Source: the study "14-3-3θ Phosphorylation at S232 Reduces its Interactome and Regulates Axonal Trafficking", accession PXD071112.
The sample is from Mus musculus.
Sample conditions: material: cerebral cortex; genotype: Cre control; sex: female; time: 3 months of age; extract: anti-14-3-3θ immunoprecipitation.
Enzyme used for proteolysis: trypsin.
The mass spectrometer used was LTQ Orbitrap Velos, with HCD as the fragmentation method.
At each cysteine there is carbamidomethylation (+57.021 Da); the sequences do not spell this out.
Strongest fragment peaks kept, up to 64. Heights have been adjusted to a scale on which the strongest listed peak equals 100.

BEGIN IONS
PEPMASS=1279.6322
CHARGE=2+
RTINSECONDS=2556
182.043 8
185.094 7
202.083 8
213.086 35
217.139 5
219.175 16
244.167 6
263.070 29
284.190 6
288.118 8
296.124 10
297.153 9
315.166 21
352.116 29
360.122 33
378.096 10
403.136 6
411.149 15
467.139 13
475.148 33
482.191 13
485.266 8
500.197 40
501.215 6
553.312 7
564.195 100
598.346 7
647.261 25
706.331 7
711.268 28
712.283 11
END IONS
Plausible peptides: {"NSLLGIEGANSIFTGFLLFPDM(ox)DA": 0.90}
Formula: C116H176N26O37S
Precursor mass error: +3.4 ppm
Matched intensity: 66%
Cleavages seen: 8 of 23
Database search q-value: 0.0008
Observed mass: 2557.250 Da
Stretches of unproven order: N1-S2, L4-G5, E7-L18, M22-A24
Assignments: 352.116: y3+ | 467.139: y4+ | 564.195: y5+ | 711.268: y6+ | 202.083: b2+ | 315.166: b3+ | 485.266: b5+ | 598.346: b6+ | 288.118: y3-CH4SO+ | 500.197: y5-CH4SO+ | 647.261: y6-CH4SO+ | 297.153: b3-H2O+ | 360.122: internal-PDM(ox) | 378.096: internal-DM(ox)D | 475.148: internal-PDM(ox)D